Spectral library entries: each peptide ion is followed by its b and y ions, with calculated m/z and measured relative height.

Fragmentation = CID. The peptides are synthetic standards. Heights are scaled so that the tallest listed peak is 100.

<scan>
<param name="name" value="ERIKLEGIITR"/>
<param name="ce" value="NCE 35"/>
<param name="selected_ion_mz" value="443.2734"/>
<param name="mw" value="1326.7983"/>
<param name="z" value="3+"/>
<mz_array>143.579 175.119 195.129 200.121 251.671 264.169 276.167 286.151 320.711 344.703 385.232 389.251 399.235 401.245 413.743 465.293 470.285 502.335 521.835 527.330 559.356 577.351 599.885 640.414 688.399 769.457 801.483 826.478</mz_array>
<intensity_array>3.0 11.0 9.0 1.0 3.0 2.0 25.0 8.0 19.0 1.0 24.0 68.0 15.0 9.0 7.0 4.0 7.0 17.0 6.0 34.0 100.0 5.0 3.0 10.0 28.0 3.0 4.0 2.0</intensity_array>
<assignment>"b_2 2+" "y_1" "y_3 2+" "b_3 2+" "y_4 2+" "b_4 2+" "y_2" "b_2" "b_5 2+" "y_6 2+" "b_6 2+" "y_3" "b_3" "y_7 2+" "b_7 2+" "y_8 2+" "b_8 2+" "y_4" "y_9 2+" "b_4" "y_5" "b_10 2+" "y_10 2+" "b_5" "y_6" "b_6" "y_7" "b_7"</assignment>
</scan>

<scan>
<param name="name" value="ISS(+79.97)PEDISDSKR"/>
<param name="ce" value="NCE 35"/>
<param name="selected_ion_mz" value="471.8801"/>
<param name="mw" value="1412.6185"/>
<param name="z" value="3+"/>
<mz_array>175.119 195.627 201.123 253.140 296.656 303.214 353.198 368.122 390.246 410.712 465.174 505.273 523.759 592.305 594.217 607.258 620.261 650.774 705.389 709.244 820.416 1024.387</mz_array>
<intensity_array>9.0 8.0 16.0 3.0 8.0 3.0 34.0 11.0 7.0 7.0 3.0 6.0 100.0 15.0 3.0 56.0 1.0 76.0 3.0 11.0 2.0 1.0</intensity_array>
<assignment>"y_1" "y_3 2+" "b_2" "y_4 2+" "y_5 2+" "y_2" "y_6 2+" "b_3" "y_3" "y_7 2+" "b_4" "y_4" "y_9 2+" "y_5" "b_5" "y_10 2+" "b_11 2+" "y_11 2+" "y_6" "b_6" "y_7" "b_9"</assignment>
</scan>

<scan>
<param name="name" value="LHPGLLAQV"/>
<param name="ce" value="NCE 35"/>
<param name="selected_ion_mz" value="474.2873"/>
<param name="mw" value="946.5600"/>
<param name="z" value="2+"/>
<mz_array>246.145 251.150 317.182 351.719 415.748 430.266 518.309 631.393 697.424 702.430 830.488</mz_array>
<intensity_array>6.0 11.0 5.0 18.0 100.0 5.0 9.0 20.0 12.0 20.0 16.0</intensity_array>
<assignment>"y_2" "b_2" "y_3" "b_7 2+" "b_8 2+" "y_4" "b_5" "b_6" "y_7" "b_7" "b_8"</assignment>
</scan>

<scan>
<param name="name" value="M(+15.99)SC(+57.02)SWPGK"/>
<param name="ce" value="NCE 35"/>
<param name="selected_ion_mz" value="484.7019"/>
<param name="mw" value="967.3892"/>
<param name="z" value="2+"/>
<mz_array>147.113 204.134 235.075 301.187 367.668 395.105 574.298 668.217 734.329 765.269 821.361 822.291</mz_array>
<intensity_array>2.0 11.0 8.0 100.0 4.0 14.0 17.0 22.0 27.0 5.0 14.0 7.0</intensity_array>
<assignment>"y_1" "y_2" "b_2" "y_3" "y_6 2+" "b_3" "y_5" "b_5" "y_6" "b_6" "y_7" "b_7"</assignment>
</scan>

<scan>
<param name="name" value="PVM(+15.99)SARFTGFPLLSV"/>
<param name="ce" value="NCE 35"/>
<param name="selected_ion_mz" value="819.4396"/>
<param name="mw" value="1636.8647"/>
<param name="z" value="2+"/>
<mz_array>318.202 344.164 502.233 528.339 555.774 604.345 647.861 658.334 660.842 675.408 717.384 732.429 760.900 770.913 805.403 833.477 906.450 963.472 980.545 1110.540 1136.646 1207.683 1294.715 1320.677 1433.761 1441.751</mz_array>
<intensity_array>3.0 3.0 1.0 53.0 5.0 17.0 1.0 4.0 72.0 5.0 92.0 4.0 46.0 1.0 4.0 1.0 15.0 6.0 2.0 100.0 3.0 1.0 2.0 8.0 1.0 2.0</intensity_array>
<assignment>"y_3" "b_3" "b_5" "y_5" "b_10 2+" "y_11 2+" "y_12 2+" "b_6" "b_12 2+" "y_6" "b_13 2+" "y_7" "b_14 2+" "y_14 2+" "b_7" "y_8" "b_8" "b_9" "y_9" "b_10" "y_10" "y_11" "y_12" "b_12" "b_13" "y_13"</assignment>
</scan>

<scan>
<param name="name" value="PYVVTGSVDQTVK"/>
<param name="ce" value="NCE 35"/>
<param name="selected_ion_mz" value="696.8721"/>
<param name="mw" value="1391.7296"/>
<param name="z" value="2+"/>
<mz_array>246.181 261.123 347.229 360.192 459.260 467.746 475.287 517.280 560.308 566.814 590.314 617.329 648.346 689.383 704.361 776.415 803.430 833.436 918.457 934.484 1033.552 1046.515 1132.621 1147.563 1246.631 1295.684</mz_array>
<intensity_array>1.0 31.0 2.0 43.0 23.0 1.0 7.0 1.0 22.0 24.0 19.0 7.0 3.0 4.0 1.0 18.0 4.0 83.0 8.0 100.0 67.0 3.0 39.0 2.0 5.0 2.0</intensity_array>
<assignment>"y_2" "b_2" "y_3" "b_3" "b_4" "y_9 2+" "y_4" "y_10 2+" "b_5" "y_11 2+" "y_5" "b_6" "y_12 2+" "y_6" "b_7" "y_7" "b_8" "y_8" "b_9" "y_9" "y_10" "b_10" "y_11" "b_11" "b_12" "y_12"</assignment>
</scan>

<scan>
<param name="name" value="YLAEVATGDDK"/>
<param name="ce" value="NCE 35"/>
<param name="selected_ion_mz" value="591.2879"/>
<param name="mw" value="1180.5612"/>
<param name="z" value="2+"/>
<mz_array>262.140 277.155 348.192 377.167 434.188 453.214 477.234 535.236 576.303 606.273 647.340 705.341 748.388 805.409 834.384 905.421 920.436 1018.505 1035.463</mz_array>
<intensity_array>5.0 25.0 8.0 3.0 11.0 2.0 11.0 16.0 15.0 36.0 9.0 25.0 5.0 1.0 23.0 100.0 5.0 3.0 2.0</intensity_array>
<assignment>"y_2" "b_2" "b_3" "y_3" "y_4" "y_9 2+" "b_4" "y_5" "b_5" "y_6" "b_6" "y_7" "b_7" "b_8" "y_8" "y_9" "b_9" "y_10" "b_10"</assignment>
</scan>

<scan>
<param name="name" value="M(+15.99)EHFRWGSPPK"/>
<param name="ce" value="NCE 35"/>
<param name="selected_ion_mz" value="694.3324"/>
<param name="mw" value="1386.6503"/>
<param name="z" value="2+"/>
<mz_array>244.166 341.218 414.144 428.250 452.200 480.711 485.272 487.764 524.227 556.293 561.213 572.753 621.280 671.351 717.314 827.452 903.393 960.414 974.521 1047.447 1111.580 1144.499 1240.622 1241.552</mz_array>
<intensity_array>18.9 86.5 8.1 10.8 8.1 10.8 5.4 5.4 8.1 100.0 13.5 29.7 37.8 40.6 18.9 24.3 13.5 16.2 21.6 81.1 8.1 2.7 5.4 5.4</intensity_array>
<assignment>"y_2" "y_3" "b_3" "y_4" "b_6 2+" "b_7 2+" "y_5" "y_8 2+" "b_8 2+" "y_9 2+" "b_4" "b_9 2+" "b_10 2+" "y_6" "b_5" "y_7" "b_6" "b_7" "y_8" "b_8" "y_9" "b_9" "y_10" "b_10"</assignment>
</scan>

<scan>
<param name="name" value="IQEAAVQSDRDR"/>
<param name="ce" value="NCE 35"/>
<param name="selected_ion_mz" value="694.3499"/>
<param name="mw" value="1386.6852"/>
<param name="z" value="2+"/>
<mz_array>242.150 290.146 371.193 388.686 438.220 442.230 446.247 473.739 509.257 513.267 561.274 573.779 612.335 637.808 648.306 740.394 776.365 875.433 942.453 946.470 1098.554 1146.550 1213.581</mz_array>
<intensity_array>13.7 5.9 13.7 2.0 7.8 5.9 21.6 9.8 70.6 7.8 3.9 13.7 17.7 15.7 7.8 9.8 2.0 3.9 13.7 2.0 5.9 2.0 100.0</intensity_array>
<assignment>"b_2" "y_2" "b_3" "y_6 2+" "y_7 2+" "b_4" "y_3" "y_8 2+" "y_9 2+" "b_5" "y_4" "y_10 2+" "b_6" "y_11 2+" "y_5" "b_7" "y_6" "y_7" "b_9" "y_8" "b_10" "y_10" "b_11"</assignment>
</scan>

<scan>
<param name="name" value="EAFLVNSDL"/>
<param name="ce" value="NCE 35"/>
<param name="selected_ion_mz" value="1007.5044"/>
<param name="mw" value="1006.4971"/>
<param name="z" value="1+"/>
<mz_array>334.161 348.155 448.204 461.239 547.272 560.308 660.356 674.351 761.383 807.425 876.410 878.462</mz_array>
<intensity_array>2.0 11.0 14.0 30.0 31.0 92.0 27.0 27.0 40.0 36.0 100.0 2.0</intensity_array>
<assignment>"y_3" "b_3" "y_4" "b_4" "y_5" "b_5" "y_6" "b_6" "b_7" "y_7" "b_8" "y_8"</assignment>
</scan>

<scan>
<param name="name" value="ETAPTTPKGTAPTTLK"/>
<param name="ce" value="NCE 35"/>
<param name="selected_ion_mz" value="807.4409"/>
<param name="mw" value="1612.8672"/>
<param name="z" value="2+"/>
<mz_array>260.197 361.245 394.729 458.777 462.292 500.235 507.303 557.827 559.345 601.283 608.351 630.382 656.877 692.396 731.430 734.388 742.920 788.451 883.452 916.546 984.500 1013.599 1055.537 1114.647 1215.694 1253.637 1312.747 1354.685 1383.784 1467.769</mz_array>
<intensity_array>2.0 3.0 1.0 1.0 1.0 1.0 3.0 6.0 16.0 5.0 1.0 5.0 100.0 38.0 2.0 3.0 10.0 14.0 1.0 3.0 3.0 75.0 14.0 10.0 4.0 2.0 12.0 3.0 2.0 6.0</intensity_array>
<assignment>"y_2" "y_3" "y_8 2+" "y_9 2+" "y_4" "b_5" "y_10 2+" "y_11 2+" "y_5" "b_6" "y_12 2+" "y_6" "y_13 2+" "y_14 2+" "y_7" "b_15 2+" "y_15 2+" "y_8" "b_9" "y_9" "b_10" "y_10" "b_11" "y_11" "y_12" "b_13" "y_13" "b_14" "y_14" "b_15"</assignment>
</scan>

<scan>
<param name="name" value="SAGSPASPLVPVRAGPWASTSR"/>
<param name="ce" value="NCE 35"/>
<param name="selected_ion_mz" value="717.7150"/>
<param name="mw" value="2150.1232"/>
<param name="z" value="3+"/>
<mz_array>303.130 558.252 642.844 645.862 655.305 692.378 797.447 840.963 867.457 876.481 925.008 968.524 997.034</mz_array>
<intensity_array>5.0 1.0 17.0 6.0 1.0 3.0 27.0 14.0 2.0 6.0 100.0 2.0 12.0</intensity_array>
<assignment>"b_4" "b_7" "y_12 2+" "b_14 2+" "b_8" "y_13 2+" "y_15 2+" "y_16 2+" "b_10" "y_17 2+" "y_18 2+" "y_19 2+" "y_20 2+"</assignment>
</scan>